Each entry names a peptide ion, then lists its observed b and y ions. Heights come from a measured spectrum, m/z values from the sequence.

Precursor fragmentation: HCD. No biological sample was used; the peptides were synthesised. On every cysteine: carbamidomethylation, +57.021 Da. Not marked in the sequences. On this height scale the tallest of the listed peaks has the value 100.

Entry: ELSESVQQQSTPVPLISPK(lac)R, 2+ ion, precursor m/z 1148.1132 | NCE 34
175.119:31% (y1)
243.134:13% (b2)
330.166:5% (b3)
472.288:29% (y3)
559.320:66% (y4)
672.404:14% (y5)
882.541:100% (y7)
1078.662:85% (y9)
1179.710:18% (y10)
1266.742:36% (y11)
1394.800:29% (y12)
1522.859:25% (y13)
1650.917:19% (y14)

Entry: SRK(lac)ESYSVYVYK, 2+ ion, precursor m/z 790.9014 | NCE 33
147.113:49% (y1)
244.140:3% (b2)
310.176:91% (y2)
409.245:19% (y3)
444.257:3% (b3)
455.717:11% (b7^2)
505.251:10% (b8^2)
572.308:14% (y4)
573.299:9% (b4)
586.783:9% (b9^2)
636.317:3% (b10^2)
660.331:4% (b5)
758.408:2% (y6)
823.394:9% (b6)
910.427:28% (b7)
1008.504:6% (y8)
1009.495:97% (b8)
1137.546:5% (y9)
1172.558:100% (b9)
1271.627:81% (b10)
1337.662:5% (y10)
1434.690:18% (b11)

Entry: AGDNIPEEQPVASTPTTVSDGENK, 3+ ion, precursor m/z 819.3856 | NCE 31
129.066:28% (b2)
147.113:100% (y1)
244.093:28% (b3)
261.156:16% (y2)
325.143:14% (y6^2)
358.136:37% (b4)
447.220:26% (y4)
471.220:100% (b5)
524.251:64% (y10^2)
562.247:6% (y5)
574.775:15% (y11^2)
649.279:37% (y6)
751.870:5% (y15^2)
826.358:12% (b8)
950.443:39% (y9)
954.416:22% (b9)
993.469:13% (y19^2)
1047.495:97% (y10)
1148.543:17% (y11)
1235.575:22% (y12)
1306.612:6% (y13)
1308.607:3% (b13)
1502.733:11% (y15)
1630.792:1% (y16)

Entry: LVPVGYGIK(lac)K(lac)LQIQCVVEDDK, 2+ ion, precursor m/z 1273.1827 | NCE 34
147.113:22% (y1)
213.160:25% (b2)
262.140:77% (y2)
310.213:16% (b3)
377.167:57% (y3)
466.302:6% (b5)
506.209:97% (y4)
605.278:100% (y5)
629.366:6% (b6)
686.387:9% (b7)
704.346:39% (y6)
799.471:5% (b8)
999.587:6% (b9)
1312.787:4% (b11)
1917.000:6% (y15)

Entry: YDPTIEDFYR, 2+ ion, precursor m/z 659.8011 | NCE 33
175.119:14% (y1)
279.098:15% (b2)
338.182:6% (y2)
421.706:1% (y6^2)
477.198:2% (b4)
485.251:38% (y3)
520.756:45% (y8^2)
590.282:1% (b5)
600.278:29% (y4)
729.320:80% (y5)
842.404:94% (y6)
943.452:100% (y7)
1040.505:86% (y8)
1155.532:6% (y9)

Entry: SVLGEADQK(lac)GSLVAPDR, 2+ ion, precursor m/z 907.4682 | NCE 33
175.119:33% (y1)
187.108:28% (b2)
290.146:3% (y2)
300.192:8% (b3)
357.213:6% (b4)
387.199:84% (y3)
458.236:100% (y4)
486.256:4% (b5)
557.293:28% (b6)
557.304:28% (y5)
670.388:15% (y6)
672.320:4% (b7)
757.420:17% (y7)
800.378:2% (b8)
814.442:83% (y8)
1000.495:5% (b9)
1014.558:46% (y9)
1057.516:2% (b10)
1142.616:34% (y10)
1144.548:2% (b11)
1257.632:46% (b12)
1257.643:46% (y11)
1328.680:50% (y12)
1457.723:10% (y13)
1514.745:38% (y14)
1627.829:11% (y15)

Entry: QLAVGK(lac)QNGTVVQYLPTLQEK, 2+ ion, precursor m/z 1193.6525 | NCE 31
147.113:6% (y1)
242.150:16% (b2)
276.155:10% (y2)
313.187:29% (b3)
404.214:7% (y3)
412.255:10% (b4)
469.277:6% (b5)
517.298:9% (y4)
535.285:3% (b10^2)
618.346:2% (y5)
669.393:8% (b6)
698.383:6% (b13^2)
715.398:100% (y6)
795.430:3% (y14^2)
797.452:3% (b7)
828.483:25% (y7)
911.495:1% (b8)
968.516:1% (b9)
988.028:1% (y17^2)
991.546:20% (y8)
1037.563:4% (y18^2)
1056.078:1% (b19^2)
1069.564:2% (b10)
1073.081:2% (y19^2)
1119.604:15% (y9)
1120.600:3% (b20^2)
1168.632:2% (b11)
1218.673:12% (y10)
1267.700:3% (b12)
1317.741:10% (y11)
1418.789:1% (y12)
1475.810:14% (y13)
1589.853:5% (y14)
1717.912:1% (y15)
1918.028:1% (y16)
1975.049:4% (y17)

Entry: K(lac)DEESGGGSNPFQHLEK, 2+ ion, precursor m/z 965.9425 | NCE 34
147.113:18% (y1)
276.155:18% (y2)
316.150:99% (b2)
389.239:28% (y3)
445.193:94% (b3)
460.186:5% (b9^2)
526.298:76% (y4)
574.235:21% (b4)
654.357:20% (y5)
661.268:7% (b5)
679.328:3% (y13^2)
718.289:3% (b6)
743.850:5% (y14^2)
801.425:11% (y6)
808.371:6% (y15^2)
898.478:100% (y7)
1012.521:22% (y8)
1033.407:9% (b10)
1099.553:13% (y9)
1156.575:21% (y10)
1213.596:30% (y11)
1270.617:54% (y12)
1357.650:68% (y13)
1486.692:20% (y14)
1542.646:6% (b14)
1615.735:13% (y15)
1730.762:9% (y16)

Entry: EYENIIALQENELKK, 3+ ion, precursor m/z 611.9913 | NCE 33
147.113:32% (y1)
275.208:13% (y2)
293.113:11% (b2)
388.292:10% (y3)
444.743:6% (y7^2)
501.285:27% (y8^2)
517.334:4% (y4)
536.199:3% (b4)
536.803:57% (y9^2)
593.346:42% (y10^2)
631.377:23% (y5)
649.283:11% (b5)
649.888:8% (y11^2)
706.909:9% (y12^2)
760.420:50% (y6)
762.367:3% (b6)
771.430:13% (y13^2)
833.404:3% (b7)
888.479:61% (y7)
1001.563:60% (y8)
1072.600:100% (y9)
1185.684:36% (y10)

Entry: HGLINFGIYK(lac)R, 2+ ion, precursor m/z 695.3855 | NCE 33
175.119:39% (y1)
195.088:100% (b2)
308.172:55% (b3)
375.235:5% (y2)
421.256:16% (b4)
535.299:9% (b5)
538.298:8% (y3)
651.382:6% (y4)
682.367:4% (b6)
708.404:28% (y5)
855.472:24% (y6)
969.515:76% (y7)
1015.536:6% (b9)
1082.599:56% (y8)
1195.683:41% (y9)
1252.705:73% (y10)